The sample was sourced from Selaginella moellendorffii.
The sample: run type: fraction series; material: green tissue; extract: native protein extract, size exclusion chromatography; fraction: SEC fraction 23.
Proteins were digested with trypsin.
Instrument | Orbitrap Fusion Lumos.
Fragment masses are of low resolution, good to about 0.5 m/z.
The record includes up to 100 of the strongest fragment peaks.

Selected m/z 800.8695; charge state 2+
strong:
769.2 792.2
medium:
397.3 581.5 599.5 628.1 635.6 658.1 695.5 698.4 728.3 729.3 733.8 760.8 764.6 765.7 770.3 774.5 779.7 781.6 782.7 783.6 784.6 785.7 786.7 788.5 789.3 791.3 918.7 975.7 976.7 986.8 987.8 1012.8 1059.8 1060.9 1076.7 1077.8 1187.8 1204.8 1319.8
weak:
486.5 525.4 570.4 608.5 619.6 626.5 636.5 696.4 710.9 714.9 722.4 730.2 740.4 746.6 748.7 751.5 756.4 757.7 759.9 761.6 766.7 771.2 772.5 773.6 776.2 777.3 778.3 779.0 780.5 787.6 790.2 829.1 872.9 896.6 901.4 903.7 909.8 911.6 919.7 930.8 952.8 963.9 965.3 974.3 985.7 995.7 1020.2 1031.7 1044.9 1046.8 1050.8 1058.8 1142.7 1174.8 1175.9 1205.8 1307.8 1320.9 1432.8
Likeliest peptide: APLDQTGGYQEM[Oxidation]FK, probability 99%
Modified residues: oxidation on M12; Precursor mass error: +0.3 ppm; Intensity explained: 27%; Cleavages seen: 11 of 13; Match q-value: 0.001; Residues whose order the peaks leave open: E11-M12, F13-K14
Ion assignments: {"b4": 397.3, "b5": 525.4, "y4": 570.4, "b6-H2O": 608.5, "b6": 626.5, "b8": 740.4, "y13++": 765.7, "p-H2O++": 792.2, "b9": 903.7, "y7": 918.7, "y7 iso1": 919.7, "y8": 975.7, "y8 iso1": 976.7, "b10": 1031.7, "y9": 1076.7, "y9 iso1": 1077.8, "b11-H2O": 1142.7, "y10-NH3": 1187.8, "y10": 1204.8, "y10 iso1": 1205.8, "b12": 1307.8, "y11": 1319.8, "y11 iso1": 1320.9, "y12": 1432.8}